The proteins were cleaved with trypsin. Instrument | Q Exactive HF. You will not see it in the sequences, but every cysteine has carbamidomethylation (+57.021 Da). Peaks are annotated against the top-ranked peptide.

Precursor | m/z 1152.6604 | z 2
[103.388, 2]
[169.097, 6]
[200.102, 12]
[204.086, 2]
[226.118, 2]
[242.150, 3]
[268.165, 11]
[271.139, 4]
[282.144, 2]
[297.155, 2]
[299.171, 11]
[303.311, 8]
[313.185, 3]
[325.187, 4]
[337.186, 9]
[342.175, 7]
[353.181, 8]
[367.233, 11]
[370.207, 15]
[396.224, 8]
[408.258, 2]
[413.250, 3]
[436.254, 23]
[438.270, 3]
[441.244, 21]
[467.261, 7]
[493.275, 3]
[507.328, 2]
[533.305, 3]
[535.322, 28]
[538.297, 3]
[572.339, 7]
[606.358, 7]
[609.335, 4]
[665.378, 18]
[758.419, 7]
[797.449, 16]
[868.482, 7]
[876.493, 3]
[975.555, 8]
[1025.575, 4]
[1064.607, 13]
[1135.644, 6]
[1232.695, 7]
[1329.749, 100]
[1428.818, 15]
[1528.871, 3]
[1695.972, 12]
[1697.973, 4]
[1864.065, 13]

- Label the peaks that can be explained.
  {"y6": 572.339, "y8 +PQ": 797.449, "y9 +A": 868.482, "y11 +PV": 1064.607, "y12 +A": 1135.644, "y13 +P": 1232.695, "y14 +P": 1329.749, "y14(2+)": 665.378, "y15 +V": 1428.818, "y18 +PAV": 1695.972, "y20 +PA": 1864.065, "b2 +AQ": 200.102, "b3 +V": 299.171, "b4 +A": 370.207, "b5 +A": 441.244, "b6 +P": 538.297, "b7 +A": 609.335, "b10 +PAV": 876.493, "b11 +V": 975.555, "b3-NH3": 282.144, "b4-NH3": 353.181, "a5": 413.250, "AP internal": 169.097, "PQ internal": 226.118, "VAA internal": 242.150, "PAV internal": 268.165, "APQ internal": 297.155, "APAP internal": 337.186, "PAVV internal": 367.233, "VAPQ internal": 396.224, "PAPAV internal": 436.254, "PVAPQ internal": 493.275, "PPAPVA internal": 533.305, "PAPAVV internal": 535.322}

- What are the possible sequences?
  AQVAAPAPAVVPPAPVAPQPAVASK
ID confidence: 99%
Alternatives: none in contention

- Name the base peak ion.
  m/z 1329.749 represents y14, namely the last 14 residues (PPAPVAPQPAVASK), charge 1+.